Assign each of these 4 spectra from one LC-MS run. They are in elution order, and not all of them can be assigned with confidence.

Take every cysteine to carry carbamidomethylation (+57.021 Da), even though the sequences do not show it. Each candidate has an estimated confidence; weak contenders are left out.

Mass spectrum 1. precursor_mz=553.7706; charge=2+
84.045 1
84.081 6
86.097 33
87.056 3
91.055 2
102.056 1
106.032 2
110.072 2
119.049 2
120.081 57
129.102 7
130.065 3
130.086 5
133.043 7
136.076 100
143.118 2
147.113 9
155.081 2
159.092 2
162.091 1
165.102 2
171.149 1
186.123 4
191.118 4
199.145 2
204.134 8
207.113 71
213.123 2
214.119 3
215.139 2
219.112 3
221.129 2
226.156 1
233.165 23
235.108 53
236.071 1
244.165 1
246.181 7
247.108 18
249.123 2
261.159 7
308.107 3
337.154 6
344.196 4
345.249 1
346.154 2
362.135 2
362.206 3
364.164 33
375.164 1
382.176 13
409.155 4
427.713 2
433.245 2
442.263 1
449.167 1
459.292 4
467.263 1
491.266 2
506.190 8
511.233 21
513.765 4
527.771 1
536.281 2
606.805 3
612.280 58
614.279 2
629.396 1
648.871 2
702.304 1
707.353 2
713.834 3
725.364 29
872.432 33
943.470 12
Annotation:
ion	m/z
y1+ +K	147.11
y2+ +G	204.13
y3+ +C	364.16
y4+ +F	511.23
y5+ +T	612.28
y6+ +I	725.36
y7+ +F	872.43
y8+ +A	943.47
b2+ +YA	235.11
b3+ +F	382.18
y1-H2O+	129.10
y1-NH3+	130.09
y2-H2O+	186.12
y3-H2O+	346.15
y6-H2O+	707.35
y7-H2O++	427.71
a2+	207.11
AF-CO internal	191.12
IT internal	215.14
AF internal	219.11
TF-CO internal	221.13
FI-CO internal	233.17
TF internal	249.12
FI internal	261.16
FC internal	308.11
FIT-H2O internal	344.20
FIT internal	362.21
TFC internal	409.16
AFIT internal	433.25
K-NH3 immonium	84.08
L/I immonium	86.10
F immonium	120.08
C(cam) immonium	133.04
Y immonium	136.08
Possible identities:
#1 YAFITFCGK: near certain, 99%
Protein match: Heterogeneous nuclear ribonucleoprotein R (HNRNPR, O43390)

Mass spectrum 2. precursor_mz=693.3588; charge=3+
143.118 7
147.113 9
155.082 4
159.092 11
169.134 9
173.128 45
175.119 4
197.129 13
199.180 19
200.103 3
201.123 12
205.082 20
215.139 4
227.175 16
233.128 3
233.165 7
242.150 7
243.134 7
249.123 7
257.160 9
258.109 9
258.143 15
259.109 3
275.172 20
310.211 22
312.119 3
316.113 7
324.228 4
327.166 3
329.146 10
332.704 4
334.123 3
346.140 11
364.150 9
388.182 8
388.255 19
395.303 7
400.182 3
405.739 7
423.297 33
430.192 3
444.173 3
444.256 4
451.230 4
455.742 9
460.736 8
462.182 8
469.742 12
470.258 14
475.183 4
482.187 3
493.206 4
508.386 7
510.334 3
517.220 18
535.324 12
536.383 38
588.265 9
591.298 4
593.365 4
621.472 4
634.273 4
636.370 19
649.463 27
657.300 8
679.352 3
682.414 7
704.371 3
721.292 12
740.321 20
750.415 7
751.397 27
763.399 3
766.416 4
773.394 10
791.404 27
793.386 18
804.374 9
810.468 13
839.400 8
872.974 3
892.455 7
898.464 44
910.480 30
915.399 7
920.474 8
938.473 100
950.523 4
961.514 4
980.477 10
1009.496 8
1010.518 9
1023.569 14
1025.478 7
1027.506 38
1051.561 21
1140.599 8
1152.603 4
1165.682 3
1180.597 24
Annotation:
ion	m/z
y1+ +K	147.11
y2+ +Q	275.17
y3+ +I	388.26
y4+ +F	535.32
y5+ +T	636.37
y6+ +D	751.40
y7+ +F	898.46
y8+ +E	1027.51
y9+ +I	1140.60
b2+ +TV	201.12
b4+ +SR	444.26
b6+ +PY	704.37
b7+ +S	791.40
b8+ +F	938.47
b8++	469.74
b9+ +I	1051.56
b10+ +E	1180.60
y2-H2O+	257.16
y2-NH3+	258.14
y8-H2O+	1009.50
b7-H2O+	773.39
b8-H2O++	460.74
a2+	173.13
a8+	910.48
a9+	1023.57
a10+	1152.60
IE-CO internal	215.14
IQ internal	242.15
IE internal	243.13
TF internal	249.12
FDT-H2O internal	346.14
FDT internal	364.15
Possible identities:
#1 TVSRPYSFIEFDTFIQK: near certain, 99%
Protein match: Vesicle-trafficking protein SEC22b (SEC22B, O75396)

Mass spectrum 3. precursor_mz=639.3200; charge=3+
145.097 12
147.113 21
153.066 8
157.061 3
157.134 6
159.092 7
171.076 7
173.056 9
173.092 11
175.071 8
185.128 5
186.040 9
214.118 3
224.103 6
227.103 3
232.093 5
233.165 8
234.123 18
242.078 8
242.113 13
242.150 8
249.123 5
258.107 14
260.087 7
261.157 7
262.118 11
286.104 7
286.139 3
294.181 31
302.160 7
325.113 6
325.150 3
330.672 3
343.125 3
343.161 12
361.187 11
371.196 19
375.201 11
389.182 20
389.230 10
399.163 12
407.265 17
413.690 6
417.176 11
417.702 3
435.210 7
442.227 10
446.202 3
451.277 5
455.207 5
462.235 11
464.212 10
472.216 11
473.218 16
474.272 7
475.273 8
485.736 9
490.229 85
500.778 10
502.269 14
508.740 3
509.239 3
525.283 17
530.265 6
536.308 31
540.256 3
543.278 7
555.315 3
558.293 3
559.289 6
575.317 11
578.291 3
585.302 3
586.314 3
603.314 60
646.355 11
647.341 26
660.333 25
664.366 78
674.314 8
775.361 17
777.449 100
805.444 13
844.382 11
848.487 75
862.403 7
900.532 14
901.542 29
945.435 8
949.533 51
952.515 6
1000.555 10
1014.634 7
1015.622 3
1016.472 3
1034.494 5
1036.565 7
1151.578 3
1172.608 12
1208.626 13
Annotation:
ion	m/z
y1+ +K	147.11
y2+ +F	294.18
y3+ +L	407.27
y4+ +E	536.31
y5+ +Q	664.37
y6+ +I	777.45
y6++	389.23
y7+ +A	848.49
y8+ +T	949.53
y8++	475.27
y9+ +S	1036.57
y5-H2O+	646.36
y5-NH3+	647.34
AIQE internal	442.23
Possible identities:
#1 (ac)-MSSTFIGNSTAIQELFK: near certain, 99%
Protein match: Tubulin beta-3 chain (TUBB3, Q13509)

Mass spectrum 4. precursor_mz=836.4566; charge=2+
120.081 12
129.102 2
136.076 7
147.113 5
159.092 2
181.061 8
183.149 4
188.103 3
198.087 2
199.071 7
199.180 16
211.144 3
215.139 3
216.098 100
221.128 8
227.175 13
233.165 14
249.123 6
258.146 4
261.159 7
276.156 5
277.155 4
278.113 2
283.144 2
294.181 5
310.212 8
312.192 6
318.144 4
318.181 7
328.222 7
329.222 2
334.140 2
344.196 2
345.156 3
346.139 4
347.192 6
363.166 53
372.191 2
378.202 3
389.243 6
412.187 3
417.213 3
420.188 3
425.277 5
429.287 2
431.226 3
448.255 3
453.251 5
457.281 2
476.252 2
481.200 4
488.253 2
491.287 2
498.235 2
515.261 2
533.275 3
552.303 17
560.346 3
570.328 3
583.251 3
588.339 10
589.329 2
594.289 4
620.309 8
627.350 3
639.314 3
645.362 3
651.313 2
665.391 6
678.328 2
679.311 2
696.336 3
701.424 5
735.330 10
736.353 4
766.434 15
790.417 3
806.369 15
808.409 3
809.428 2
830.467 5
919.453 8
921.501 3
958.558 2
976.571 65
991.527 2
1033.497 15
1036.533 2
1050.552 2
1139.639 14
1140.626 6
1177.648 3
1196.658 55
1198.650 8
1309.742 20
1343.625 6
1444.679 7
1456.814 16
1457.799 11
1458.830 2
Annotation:
ion	m/z
y1+ +K	147.11
y2+ +E	276.16
y3+ +L	389.24
y4+ +Y	552.30
y5+ +L	665.39
y6+ +T	766.43
y8+ +PI	976.57
y9+ +Y	1139.64
y9++	570.33
y10+ +G	1196.66
y11+ +L	1309.74
y12+ +F	1456.81
b2+ +SQ	216.10
b3+ +F	363.17
b4+ +L	476.25
b5+ +G	533.28
b6+ +Y	696.34
y1-H2O+	129.10
y2-H2O+	258.15
y8-H2O+	958.56
b2-H2O+	198.09
b2-NH3+	199.07
b3-H2O+	345.16
b3-NH3+	346.14
b5-H2O+	515.26
b6-H2O+	678.33
b6-NH3+	679.31
a2+	188.10
a4+	448.26
PI-CO internal	183.15
PI internal	211.14
IT internal	215.14
FL-CO internal	233.17
FL internal	261.16
LY internal	277.16
PIT-H2O internal	294.18
ITL-H2O internal	310.21
PIT internal	312.19
GYP internal	318.14
FLG internal	318.18
ITL internal	328.22
TLY internal	378.20
PITL internal	425.28
LGYP internal	431.23
ITLY internal	491.29
PITLY internal	588.34
PITLYL internal	701.42
F immonium	120.08
Y immonium	136.08
Possible identities:
#1 SQFLGYPITLYLEK: toss-up, 50%
#2 SQFIGYPITLYLEK: toss-up, 50%
I/L variants: identical fragment masses.

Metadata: Derived from Homo sapiens. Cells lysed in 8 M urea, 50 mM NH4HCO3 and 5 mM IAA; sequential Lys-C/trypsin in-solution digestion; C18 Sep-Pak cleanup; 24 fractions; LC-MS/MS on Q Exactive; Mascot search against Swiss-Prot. Experimental condition: run type: fraction series; strain: MHCC97H; material: cells; health: hepatocellular carcinoma; method: Q Exactive, data-dependent LC-MS/MS; fraction: fraction 15. The technique used to fragment the peptides was HCD.